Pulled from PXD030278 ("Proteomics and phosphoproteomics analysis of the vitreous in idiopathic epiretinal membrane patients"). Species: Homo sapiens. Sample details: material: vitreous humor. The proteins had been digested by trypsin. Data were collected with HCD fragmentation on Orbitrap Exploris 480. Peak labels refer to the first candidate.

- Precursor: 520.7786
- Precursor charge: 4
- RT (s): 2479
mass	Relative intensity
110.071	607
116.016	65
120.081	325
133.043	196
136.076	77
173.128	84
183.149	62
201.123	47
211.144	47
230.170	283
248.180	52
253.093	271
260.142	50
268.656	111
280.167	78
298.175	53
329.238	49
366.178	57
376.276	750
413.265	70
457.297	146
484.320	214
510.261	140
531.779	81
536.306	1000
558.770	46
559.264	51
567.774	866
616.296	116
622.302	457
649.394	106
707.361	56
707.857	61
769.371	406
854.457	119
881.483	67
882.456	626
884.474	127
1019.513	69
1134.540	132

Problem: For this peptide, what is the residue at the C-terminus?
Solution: Lysine, i.e. K.

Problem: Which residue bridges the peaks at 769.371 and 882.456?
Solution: gap=113.085; residue=leucine or isoleucine (L/I); residue mass=113.084

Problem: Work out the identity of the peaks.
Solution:
| m/z | ion |
|---|---|
| 110.07 | imm H |
| 120.08 | imm F |
| 133.04 | imm C(cam) |
| 136.08 | imm Y |
| 173.13 | internal LS-CO |
| 183.15 | internal PL-CO |
| 201.12 | internal LS |
| 211.14 | internal PL |
| 230.17 | tag ion |
| 253.09 | internal HD |
| 260.14 | y2-NH3²⁺ |
| 268.66 | y2²⁺ |
| 280.17 | internal PLS-H2O |
| 298.18 | internal PLS |
| 366.18 | internal LHD |
| 376.28 | y1 |
| 510.26 | b6²⁺ |
| 536.31 | y2 |
| 558.77 | b7-H2O²⁺ |
| 559.26 | b7-NH3²⁺ |
| 567.77 | b7²⁺ |
| 616.30 | b8²⁺ |
| 622.30 | b3 |
| 649.39 | y3 |
| 769.37 | b4 |
| 854.46 | a5 |
| 882.46 | b5 |
| 1019.51 | b6 |
| 1134.54 | b7 |

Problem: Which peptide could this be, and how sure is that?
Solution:
1. [TMT6plex]-YNDFLHDPLSLC[Carbamidomethyl]K[TMT6plex] (0.99)

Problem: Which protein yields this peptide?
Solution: Putative phospholipase B-like 2 (PLBD2, Q8NHP8), residues 481 to 493.

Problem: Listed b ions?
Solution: b3, b4, b5, b6, b7 and b8.

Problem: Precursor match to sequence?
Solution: The computed m/z is 520.7789; the error is therefore -0.6 ppm.

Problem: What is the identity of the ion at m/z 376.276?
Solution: m/z 376.276 = y1; the last residue (K), charge 1+.